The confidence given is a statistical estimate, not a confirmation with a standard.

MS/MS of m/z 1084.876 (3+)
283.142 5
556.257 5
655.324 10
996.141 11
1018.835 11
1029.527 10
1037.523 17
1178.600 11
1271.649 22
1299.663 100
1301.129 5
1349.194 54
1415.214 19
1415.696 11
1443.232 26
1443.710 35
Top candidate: AAGPAGMVGGQAIDLGSVGQKLDQQALEFMHR [60%]
Labelled peaks: internal GPAG (283.142), b7+ (556.257), b8+ (655.324), y30+++ (1037.523), y21++ (1178.600), y24++ (1299.663), y25++ (1349.194), y27++ (1443.232)

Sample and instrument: The biological source of the sample is Pseudomonas putida KT2440. Recorded for this sample: strain: PaW85 (KT2440 isogenic); material: whole cells; genotype: wild type; medium: M9 glucose + casamino acids; time: mid-log phase. The proteins had been digested by trypsin. Tandem mass spectra were obtained on LTQ Orbitrap XL.